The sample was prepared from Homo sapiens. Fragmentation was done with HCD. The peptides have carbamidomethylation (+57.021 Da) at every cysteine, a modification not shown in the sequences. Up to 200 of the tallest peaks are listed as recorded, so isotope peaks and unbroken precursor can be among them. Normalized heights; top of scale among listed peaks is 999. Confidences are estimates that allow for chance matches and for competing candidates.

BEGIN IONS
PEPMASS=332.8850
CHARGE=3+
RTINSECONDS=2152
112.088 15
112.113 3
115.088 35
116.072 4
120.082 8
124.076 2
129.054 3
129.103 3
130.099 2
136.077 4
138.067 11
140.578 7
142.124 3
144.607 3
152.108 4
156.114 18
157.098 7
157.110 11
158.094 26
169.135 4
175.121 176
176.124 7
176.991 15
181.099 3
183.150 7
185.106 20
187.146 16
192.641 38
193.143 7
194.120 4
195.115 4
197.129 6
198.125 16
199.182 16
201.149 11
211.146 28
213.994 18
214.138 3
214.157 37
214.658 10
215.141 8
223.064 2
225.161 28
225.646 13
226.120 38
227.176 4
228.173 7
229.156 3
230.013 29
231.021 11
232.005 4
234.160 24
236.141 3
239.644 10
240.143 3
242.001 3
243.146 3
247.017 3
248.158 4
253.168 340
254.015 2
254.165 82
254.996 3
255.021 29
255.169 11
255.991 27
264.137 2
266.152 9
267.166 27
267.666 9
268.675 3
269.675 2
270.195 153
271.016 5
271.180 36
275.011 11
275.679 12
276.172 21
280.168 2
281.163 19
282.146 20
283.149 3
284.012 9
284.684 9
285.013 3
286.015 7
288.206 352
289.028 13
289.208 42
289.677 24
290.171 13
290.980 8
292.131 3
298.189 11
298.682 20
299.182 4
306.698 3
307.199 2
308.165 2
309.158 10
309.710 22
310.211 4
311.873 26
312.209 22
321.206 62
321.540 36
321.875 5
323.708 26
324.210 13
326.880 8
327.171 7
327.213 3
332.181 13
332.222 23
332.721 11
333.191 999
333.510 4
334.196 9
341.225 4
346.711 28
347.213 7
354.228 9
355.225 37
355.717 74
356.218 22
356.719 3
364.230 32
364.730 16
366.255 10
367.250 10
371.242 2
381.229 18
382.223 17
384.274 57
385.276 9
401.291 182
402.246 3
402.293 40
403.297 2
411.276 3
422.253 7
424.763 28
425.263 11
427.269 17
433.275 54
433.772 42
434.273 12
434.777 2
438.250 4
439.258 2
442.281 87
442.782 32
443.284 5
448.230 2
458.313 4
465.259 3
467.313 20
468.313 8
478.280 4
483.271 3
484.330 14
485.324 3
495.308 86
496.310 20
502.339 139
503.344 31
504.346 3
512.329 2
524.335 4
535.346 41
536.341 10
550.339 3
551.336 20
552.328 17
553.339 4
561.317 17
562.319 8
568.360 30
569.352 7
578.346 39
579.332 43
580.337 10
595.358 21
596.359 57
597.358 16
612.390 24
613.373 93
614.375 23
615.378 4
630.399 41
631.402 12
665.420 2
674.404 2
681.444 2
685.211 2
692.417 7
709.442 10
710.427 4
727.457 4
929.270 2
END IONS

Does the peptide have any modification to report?
None.

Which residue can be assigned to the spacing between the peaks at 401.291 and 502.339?
Delta = 101.048; match: threonine (T) (residue mass 101.048).

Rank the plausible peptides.
LRPQTLLR
Match confidence: 99%

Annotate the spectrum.
175.121: y1
288.206: y2
144.607: y2++
401.291: y3
201.149: y3++
502.339: y4
630.399: y5
727.457: y6
364.230: y6++
442.281: y7++
270.195: b2
367.250: b3
495.308: b4
248.158: b4++
596.359: b5
298.682: b5++
709.442: b6
355.225: b6++
157.110: y1-H2O
158.094: y1-NH3
271.180: y2-NH3
484.330: y4-H2O
612.390: y5-H2O
613.373: y5-NH3
306.698: y5-H2O++
710.427: y6-NH3
355.717: y6-NH3++
433.275: y7-H2O++
253.168: b2-NH3
478.280: b4-NH3
239.644: b4-NH3++
578.346: b5-H2O
579.332: b5-NH3
289.677: b5-H2O++
290.171: b5-NH3++
692.417: b6-NH3
346.711: b6-NH3++
467.313: a4
568.360: a5
681.444: a6
326.880: prec-H2O+++
187.146: TL-CO internal
197.129: TL-H2O internal
198.125: PQ-CO internal
199.182: LL-CO internal
215.141: TL internal
226.120: PQ internal
227.176: LL internal
254.165: RP internal
309.158: PQT-H2O internal
327.171: PQT internal
382.223: RPQ internal
483.271: RPQT internal
553.339: PQTLL internal
112.088: Imm-R-NH3
176.124: y1 M+1
255.169: RP internal M+1
289.208: y2 M+1
299.182: b5++ M+1
307.199: y5-H2O++ M+1
327.213: prec-H2O+++ M+1
347.213: b6-NH3++ M+1
356.218: y6-NH3++ M+1
356.719: y6-NH3++ M+2
364.730: y6++ M+1
402.293: y3 M+1
403.297: y3 M+2
442.782: y7++ M+1
443.284: y7++ M+2
468.313: a4 M+1
496.310: b4 M+1
503.344: y4 M+1
504.346: y4 M+2
580.337: b5-NH3 M+1
597.358: b5 M+1
614.375: y5-NH3 M+1
615.378: y5-NH3 M+2
631.402: y5 M+1

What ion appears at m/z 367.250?
The ion at m/z 367.250 is b3, corresponding to the first 3 residues (LRP), charge 1+.

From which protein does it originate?
Putative uncharacterized protein C19orf73 (C19orf73, Q9NVV2), residues 96 to 103.

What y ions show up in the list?
y1, y2, y3, y4, y5, y6 and y7.